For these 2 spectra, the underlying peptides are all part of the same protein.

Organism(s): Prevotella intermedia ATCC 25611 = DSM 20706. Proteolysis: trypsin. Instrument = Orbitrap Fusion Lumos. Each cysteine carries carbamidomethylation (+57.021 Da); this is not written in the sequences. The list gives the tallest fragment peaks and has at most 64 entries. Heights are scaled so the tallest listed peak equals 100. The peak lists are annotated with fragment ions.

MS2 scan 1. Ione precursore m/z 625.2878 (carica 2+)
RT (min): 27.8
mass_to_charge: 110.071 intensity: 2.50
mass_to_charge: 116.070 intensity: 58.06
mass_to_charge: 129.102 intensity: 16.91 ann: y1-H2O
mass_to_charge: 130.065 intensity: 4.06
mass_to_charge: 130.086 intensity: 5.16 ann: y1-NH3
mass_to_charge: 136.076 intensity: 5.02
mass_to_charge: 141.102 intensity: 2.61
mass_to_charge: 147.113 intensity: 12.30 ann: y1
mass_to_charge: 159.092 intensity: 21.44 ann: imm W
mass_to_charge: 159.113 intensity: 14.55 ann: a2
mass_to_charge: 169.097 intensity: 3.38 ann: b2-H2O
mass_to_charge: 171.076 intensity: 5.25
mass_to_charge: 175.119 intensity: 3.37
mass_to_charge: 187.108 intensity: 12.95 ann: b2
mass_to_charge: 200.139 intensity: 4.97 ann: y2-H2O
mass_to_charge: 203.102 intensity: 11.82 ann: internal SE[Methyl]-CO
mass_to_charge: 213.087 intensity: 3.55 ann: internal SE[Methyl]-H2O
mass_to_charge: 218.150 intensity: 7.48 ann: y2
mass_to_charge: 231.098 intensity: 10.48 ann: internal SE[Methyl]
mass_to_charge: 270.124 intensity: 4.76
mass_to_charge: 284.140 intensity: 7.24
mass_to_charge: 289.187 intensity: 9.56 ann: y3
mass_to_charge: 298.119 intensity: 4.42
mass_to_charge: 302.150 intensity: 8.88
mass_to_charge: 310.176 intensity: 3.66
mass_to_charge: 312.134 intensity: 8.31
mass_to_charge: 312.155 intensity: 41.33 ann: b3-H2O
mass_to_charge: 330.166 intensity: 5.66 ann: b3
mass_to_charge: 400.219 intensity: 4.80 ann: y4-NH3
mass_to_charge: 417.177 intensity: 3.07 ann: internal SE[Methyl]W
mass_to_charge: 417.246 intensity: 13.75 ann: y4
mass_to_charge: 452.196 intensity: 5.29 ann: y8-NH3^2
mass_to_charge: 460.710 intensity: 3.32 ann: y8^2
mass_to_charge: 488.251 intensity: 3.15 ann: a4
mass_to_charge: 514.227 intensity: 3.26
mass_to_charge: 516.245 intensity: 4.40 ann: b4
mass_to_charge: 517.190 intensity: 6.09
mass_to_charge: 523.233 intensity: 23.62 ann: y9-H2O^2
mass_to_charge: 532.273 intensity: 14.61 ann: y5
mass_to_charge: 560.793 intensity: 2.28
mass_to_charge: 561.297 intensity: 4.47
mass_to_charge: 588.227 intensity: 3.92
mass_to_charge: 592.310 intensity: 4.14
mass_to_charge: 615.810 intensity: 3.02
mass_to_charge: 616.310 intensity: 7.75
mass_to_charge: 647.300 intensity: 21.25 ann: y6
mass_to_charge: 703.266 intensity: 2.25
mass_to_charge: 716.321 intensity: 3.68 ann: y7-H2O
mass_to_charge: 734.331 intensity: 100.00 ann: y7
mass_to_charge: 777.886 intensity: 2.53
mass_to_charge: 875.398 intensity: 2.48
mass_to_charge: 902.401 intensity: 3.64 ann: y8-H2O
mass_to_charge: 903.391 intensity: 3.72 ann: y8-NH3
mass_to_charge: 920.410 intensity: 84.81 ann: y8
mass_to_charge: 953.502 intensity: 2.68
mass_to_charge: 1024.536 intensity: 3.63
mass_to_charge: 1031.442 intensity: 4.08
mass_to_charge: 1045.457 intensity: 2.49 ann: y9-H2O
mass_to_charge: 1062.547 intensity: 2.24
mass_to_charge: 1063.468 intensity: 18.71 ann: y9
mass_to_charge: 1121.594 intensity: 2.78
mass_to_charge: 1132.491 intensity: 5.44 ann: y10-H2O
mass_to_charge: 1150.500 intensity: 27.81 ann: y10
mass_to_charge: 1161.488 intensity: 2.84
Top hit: VSE[Methyl]WSDDQAAK
Probability correct: 90%
Competing matches: none found

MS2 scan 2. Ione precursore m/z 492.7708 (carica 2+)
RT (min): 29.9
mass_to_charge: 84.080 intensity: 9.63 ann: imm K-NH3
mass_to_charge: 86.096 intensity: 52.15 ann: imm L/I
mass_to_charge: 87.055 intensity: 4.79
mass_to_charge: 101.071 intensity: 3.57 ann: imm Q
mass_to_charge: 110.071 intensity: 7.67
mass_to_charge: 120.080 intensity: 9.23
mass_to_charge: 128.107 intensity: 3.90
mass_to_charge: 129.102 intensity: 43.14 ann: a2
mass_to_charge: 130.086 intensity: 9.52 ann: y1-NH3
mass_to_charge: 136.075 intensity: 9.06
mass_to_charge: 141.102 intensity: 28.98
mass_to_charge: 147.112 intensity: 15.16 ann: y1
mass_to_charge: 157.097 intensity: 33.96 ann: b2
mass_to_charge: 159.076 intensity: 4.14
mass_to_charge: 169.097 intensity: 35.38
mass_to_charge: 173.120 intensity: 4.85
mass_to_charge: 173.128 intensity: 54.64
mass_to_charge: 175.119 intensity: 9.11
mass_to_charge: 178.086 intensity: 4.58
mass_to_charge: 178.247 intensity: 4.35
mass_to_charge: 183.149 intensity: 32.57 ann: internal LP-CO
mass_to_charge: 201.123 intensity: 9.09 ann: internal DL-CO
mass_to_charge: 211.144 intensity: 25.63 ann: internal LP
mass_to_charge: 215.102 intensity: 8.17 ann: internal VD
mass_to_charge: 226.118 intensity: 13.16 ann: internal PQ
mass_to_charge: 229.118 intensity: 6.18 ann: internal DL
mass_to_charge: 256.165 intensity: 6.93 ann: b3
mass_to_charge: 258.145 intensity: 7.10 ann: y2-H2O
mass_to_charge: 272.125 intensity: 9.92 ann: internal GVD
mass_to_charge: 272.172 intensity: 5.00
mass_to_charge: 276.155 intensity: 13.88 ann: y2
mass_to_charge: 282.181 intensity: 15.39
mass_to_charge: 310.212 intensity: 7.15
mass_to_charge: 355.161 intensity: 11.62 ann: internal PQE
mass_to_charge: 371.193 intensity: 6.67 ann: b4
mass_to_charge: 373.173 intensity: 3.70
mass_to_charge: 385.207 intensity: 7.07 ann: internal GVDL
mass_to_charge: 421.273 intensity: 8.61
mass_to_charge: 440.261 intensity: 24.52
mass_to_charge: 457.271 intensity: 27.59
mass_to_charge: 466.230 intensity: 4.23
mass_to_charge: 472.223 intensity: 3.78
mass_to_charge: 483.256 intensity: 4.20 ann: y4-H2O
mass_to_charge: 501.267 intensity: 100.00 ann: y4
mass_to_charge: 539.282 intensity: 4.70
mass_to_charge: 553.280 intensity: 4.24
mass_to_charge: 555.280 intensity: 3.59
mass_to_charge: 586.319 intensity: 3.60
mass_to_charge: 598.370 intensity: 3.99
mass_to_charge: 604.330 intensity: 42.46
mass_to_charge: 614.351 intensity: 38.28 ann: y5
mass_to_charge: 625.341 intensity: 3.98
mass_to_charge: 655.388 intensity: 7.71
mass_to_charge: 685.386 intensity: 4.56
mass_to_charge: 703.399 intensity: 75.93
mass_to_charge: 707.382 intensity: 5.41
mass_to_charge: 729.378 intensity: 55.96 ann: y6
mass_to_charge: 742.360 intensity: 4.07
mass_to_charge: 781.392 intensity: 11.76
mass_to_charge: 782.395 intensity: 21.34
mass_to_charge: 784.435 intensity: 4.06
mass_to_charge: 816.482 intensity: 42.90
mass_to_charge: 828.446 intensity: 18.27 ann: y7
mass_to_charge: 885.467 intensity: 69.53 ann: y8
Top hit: VGVDLPQEK
Probability correct: 99%
Competing matches: none found

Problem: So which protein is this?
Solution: Small ribosomal subunit protein uS13 (rpsM, A0A2M8TIW9).

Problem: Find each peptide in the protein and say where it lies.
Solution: VGVDLPQEK (6-14), VSEWSDDQAAK (46-56).

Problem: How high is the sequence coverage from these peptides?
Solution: Covered: 20 of 126 residues = 16%.